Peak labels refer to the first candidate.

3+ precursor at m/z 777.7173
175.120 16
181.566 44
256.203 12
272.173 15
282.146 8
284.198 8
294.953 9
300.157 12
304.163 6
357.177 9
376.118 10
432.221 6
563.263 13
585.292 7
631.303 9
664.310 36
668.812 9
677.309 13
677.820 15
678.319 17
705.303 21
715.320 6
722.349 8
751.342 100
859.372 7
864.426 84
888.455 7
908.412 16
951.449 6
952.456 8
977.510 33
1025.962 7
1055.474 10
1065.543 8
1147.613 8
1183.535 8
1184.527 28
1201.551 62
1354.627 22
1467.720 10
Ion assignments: 175.120 = y1 +R | 304.163 = y2 +E | 432.221 = y3 +Q | 563.263 = y4 +M | 664.310 = y5 +T | 751.342 = y6 +S | 864.426 = y7 +L | 977.510 = y8 +L | 1147.613 = y9 +K[Acetyl] | 357.177 = b3 +GEK[Acetyl] | 585.292 = b5 +EV | 722.349 = b6 +H | 908.412 = b8 +GE | 1055.474 = b9 +F | 1184.527 = b10 +E | 1354.627 = b11 +K[Acetyl] | 677.820 = b11(2+) | 1467.720 = b12 +L | 668.812 = b11-H2O(2+) | 256.203 = internal-K[Acetyl]L-CO | 282.146 = internal-EK[Acetyl]-H2O | 284.198 = internal-K[Acetyl]L | 300.157 = internal-EK[Acetyl] | 678.319 = b11(2+) M+1
Sequence: GEK[Acetyl]EVHGEFEK[Acetyl]LLSTMQER - 0.90
Molecular formula: C100H159N27O35S; Calculated mass: 2330.1213 Da; Bonds covered: 14 of 18; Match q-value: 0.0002; Observed mass: 2330.130 Da

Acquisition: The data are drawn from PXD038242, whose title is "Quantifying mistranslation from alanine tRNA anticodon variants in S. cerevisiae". Sampled organism(s): Saccharomyces cerevisiae. The sample: material: cells; medium: medium lacking leucine and uracil. The sample was digested using trypsin. The instrument in this experiment was Orbitrap Eclipse; ions were fragmented by HCD.